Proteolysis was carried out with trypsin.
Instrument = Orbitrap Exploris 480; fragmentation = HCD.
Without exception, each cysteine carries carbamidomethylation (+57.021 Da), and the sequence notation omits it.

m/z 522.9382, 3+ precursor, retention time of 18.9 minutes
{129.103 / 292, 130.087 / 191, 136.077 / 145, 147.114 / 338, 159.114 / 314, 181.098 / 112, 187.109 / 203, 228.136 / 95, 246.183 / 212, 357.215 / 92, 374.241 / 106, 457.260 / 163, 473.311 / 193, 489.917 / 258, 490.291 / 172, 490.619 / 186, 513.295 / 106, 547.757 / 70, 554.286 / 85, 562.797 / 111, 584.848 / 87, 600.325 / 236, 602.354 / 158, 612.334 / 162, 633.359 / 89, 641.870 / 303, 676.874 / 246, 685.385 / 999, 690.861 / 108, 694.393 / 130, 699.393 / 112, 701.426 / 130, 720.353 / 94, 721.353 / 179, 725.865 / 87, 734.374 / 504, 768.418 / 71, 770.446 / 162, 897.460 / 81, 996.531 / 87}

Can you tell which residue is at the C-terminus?
Lysine, K.

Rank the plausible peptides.
VSNNRKS[Phospho]VEVQVK
Est. probability: 95%

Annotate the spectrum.
* 147.114 = y1
* 246.183 = y2
* 374.241 = y3
* 473.311 = y4
* 602.354 = y5
* 701.426 = y6
* 690.861 = y11++
* 734.374 = y12++
* 489.917 = y12+++
* 187.109 = b2
* 699.393 = b6
* 547.757 = b9++
* 129.103 = y1-H2O
* 130.087 = y1-NH3
* 357.215 = y3-NH3
* 770.446 = y7-H3PO4
* 584.848 = y10-H3PO4++
* 641.870 = y11-H3PO4++
* 685.385 = y12-H3PO4++
* 725.865 = y12-NH3++
* 768.418 = b7-H3PO4
* 612.334 = b11-H3PO4++
* 159.114 = a2
* 228.136 = int. VQ
* 513.295 = int. NNRK